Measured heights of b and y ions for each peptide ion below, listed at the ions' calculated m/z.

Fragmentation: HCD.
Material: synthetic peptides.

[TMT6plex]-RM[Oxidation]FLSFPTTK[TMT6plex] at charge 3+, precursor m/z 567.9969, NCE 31
338.216(874) <y4^2>
376.276(125) <y1>
440.749(250) <b5^2>
477.323(375) <y2>
514.283(500) <b6^2>
578.371(500) <y3>
675.424(999) <y4>

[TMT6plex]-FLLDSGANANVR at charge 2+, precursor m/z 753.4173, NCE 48
175.119(899) <y1>
274.187(190) <y2>
377.239(999) <b1>
388.230(70) <y3>
459.267(100) <y4>
490.323(539) <b2>
573.310(30) <y5>
603.407(210) <b3>
644.347(20) <y6>
701.369(40) <y7>
718.434(260) <b4>
788.401(270) <y8>
805.466(70) <b5>
862.487(160) <b6>
903.428(30) <y9>
933.524(40) <b7>

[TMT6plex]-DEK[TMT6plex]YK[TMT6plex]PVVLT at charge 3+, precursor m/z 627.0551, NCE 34
120.066(263) <y1>
233.150(210) <y2>
345.197(999) <b1>
416.252(210) <b3^2>
474.240(210) <b2>
497.784(158) <b4^2>
528.339(158) <y5>
676.413(736) <b5^2>
703.463(105) <y8^2>
767.984(316) <y9^2>
774.474(736) <b7^2>
824.008(578) <b8^2>
831.498(105) <b3>
880.550(105) <b9^2>

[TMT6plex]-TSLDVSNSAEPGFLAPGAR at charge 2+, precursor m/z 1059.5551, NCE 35
175.119(250) <y1>
331.218(240) <b1>
400.230(350) <y4>
418.250(270) <b2>
471.267(130) <y5>
531.334(120) <b3>
584.352(70) <y6>
646.361(999) <b4>
731.420(30) <y7>
745.429(260) <b5>
788.441(60) <y8>
832.461(120) <b6>
885.494(949) <y9>
946.504(120) <b7>
1014.537(90) <y10>
1033.536(120) <b8>
1085.574(120) <y11>
1104.573(140) <b9>
1172.606(140) <y12>
1233.616(430) <b10>
1286.649(120) <y13>
1373.681(350) <y14>
1387.690(60) <b12>
1472.749(430) <y15>
1534.759(50) <b13>
1587.776(180) <y16>
1647.843(50) <b14>
1700.860(60) <y17>
1718.880(30) <b15>
1787.892(130) <y18>

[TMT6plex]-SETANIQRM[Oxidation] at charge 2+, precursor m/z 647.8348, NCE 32
166.053(166) <y1>
317.202(166) <b1>
446.245(333) <b2>
547.292(166) <b3>
565.312(833) <b8^2>
618.330(500) <b4>
732.373(999) <b5>
845.457(666) <b6>
849.425(166) <y7>
973.515(500) <b7>

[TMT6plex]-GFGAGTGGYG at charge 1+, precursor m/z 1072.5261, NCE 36
239.103(70) <y2>
287.192(859) <b1>
296.124(10) <y3>
353.146(10) <y4>
434.260(679) <b2>
454.193(10) <y5>
491.282(999) <b3>
511.215(10) <y6>
562.319(669) <b4>
619.340(549) <b5>
720.388(260) <b6>
777.409(250) <b7>
834.431(240) <b8>
997.494(60) <b9>

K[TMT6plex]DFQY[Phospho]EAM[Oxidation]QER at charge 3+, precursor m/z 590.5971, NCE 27
175.119(180) <y1>
304.162(100) <y2>
310.684(80) <b3^2>
374.713(90) <b4^2>
432.220(190) <y3>
473.292(999) <b2>
496.228(480) <b5^2>
511.686(70) <y7^2>
560.749(40) <b6^2>
575.715(110) <y8^2>
579.255(320) <y4>
596.268(110) <b7^2>
620.361(490) <b3>
649.250(60) <y9^2>
650.293(490) <y5>
748.419(290) <b4>
779.335(390) <y6>
1022.365(480) <y7>